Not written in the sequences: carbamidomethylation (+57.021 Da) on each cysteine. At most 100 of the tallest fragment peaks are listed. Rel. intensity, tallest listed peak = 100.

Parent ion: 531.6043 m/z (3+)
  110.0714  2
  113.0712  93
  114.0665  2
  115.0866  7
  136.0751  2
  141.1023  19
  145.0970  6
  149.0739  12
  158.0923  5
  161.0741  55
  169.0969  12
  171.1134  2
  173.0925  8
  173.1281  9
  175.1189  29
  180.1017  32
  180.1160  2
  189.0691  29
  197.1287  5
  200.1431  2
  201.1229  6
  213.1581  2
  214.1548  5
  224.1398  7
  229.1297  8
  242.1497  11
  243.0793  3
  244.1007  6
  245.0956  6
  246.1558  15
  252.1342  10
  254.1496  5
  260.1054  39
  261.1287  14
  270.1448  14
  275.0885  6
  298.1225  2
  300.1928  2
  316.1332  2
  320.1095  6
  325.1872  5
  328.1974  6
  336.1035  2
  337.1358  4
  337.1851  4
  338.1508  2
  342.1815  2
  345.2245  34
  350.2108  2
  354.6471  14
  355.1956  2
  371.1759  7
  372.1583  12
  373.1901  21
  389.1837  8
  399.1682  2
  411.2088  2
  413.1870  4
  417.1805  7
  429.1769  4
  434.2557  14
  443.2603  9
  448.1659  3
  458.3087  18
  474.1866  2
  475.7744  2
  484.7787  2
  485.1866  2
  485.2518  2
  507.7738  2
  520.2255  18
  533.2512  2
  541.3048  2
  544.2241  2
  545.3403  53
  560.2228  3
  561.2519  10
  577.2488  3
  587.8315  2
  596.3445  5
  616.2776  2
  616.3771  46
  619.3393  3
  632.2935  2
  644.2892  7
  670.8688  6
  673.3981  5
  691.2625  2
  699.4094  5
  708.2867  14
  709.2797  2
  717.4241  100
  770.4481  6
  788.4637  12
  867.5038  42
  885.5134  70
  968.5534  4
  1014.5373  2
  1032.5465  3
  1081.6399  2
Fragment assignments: y1 (175.1189), y2 (246.1558), y3 (345.2245), y4 (458.3087), y5 (545.3403), y6 (616.3771), y7 (717.4241), y8 (788.4637), y9 (885.5134), y9++ (443.2603), y10 (1032.5465), b2 (189.0691), b3 (320.1095), b4 (448.1659), b5 (561.2519), b6 (708.2867), y1-NH3 (158.0923), y2-NH3 (229.1297), y3-NH3 (328.1974), y7-H2O (699.4094), y7-H2O++ (350.2108), y8-H2O (770.4481), y9-H2O (867.5038), y9-H2O++ (434.2557), y10-CH4SO (968.5534), y10-H2O (1014.5373), y10-H2O++ (507.7738), y11-CH4SO (1081.6399), b5-NH3 (544.2241), b6-CH4SO (644.2892), b6-NH3 (691.2625), a2 (161.0741), internal PA-CO (141.1023), internal AT-CO (145.0970), internal PA (169.0969), internal VA (171.1134), internal AT (173.0925), internal SL-CO (173.1281), internal SL (201.1229), internal LV (213.1581), internal QL-CO (214.1548), internal QL (242.1497), internal M[Oxidation]P (245.0956), internal PAT-H2O (252.1342), internal MQ (260.1054), internal LM[Oxidation] (261.1287), internal PAT (270.1448), internal SLV (300.1928), internal M[Oxidation]PA (316.1332), internal MQL (373.1901), internal QLM[Oxidation] (389.1837), internal M[Oxidation]PAT (417.1805), internal MQLM[Oxidation] (520.2255)
Leading candidate: GMMQLM[Oxidation]PATASLVAR, secure, 99%
Chemical formula: C66H117N19O20S3; Calculated monoisotopic mass: 1591.7884 Da; Mass error: +1.6 ppm; Explained intensity: 74%; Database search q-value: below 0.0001; From protein: Soluble lytic murein transglycosylase SdpA (sdpA, A0A0H3C7P1); Residues: 554-568; Species: Caulobacter vibrioides; Order not fixed by the main ion series: G1-M2

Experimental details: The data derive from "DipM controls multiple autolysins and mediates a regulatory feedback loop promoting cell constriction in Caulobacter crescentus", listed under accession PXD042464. The sample material stems from Caulobacter vibrioides. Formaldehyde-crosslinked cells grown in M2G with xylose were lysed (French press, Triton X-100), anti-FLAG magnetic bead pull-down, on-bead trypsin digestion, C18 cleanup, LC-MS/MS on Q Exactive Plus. The sample: strain: NA1000 derivative; material: cells; extract: anti-FLAG co-immunoprecipitation after formaldehyde crosslinking. Enzyme used for proteolysis: trypsin. Tandem mass spectra were obtained on Q Exactive Plus by means of HCD fragmentation.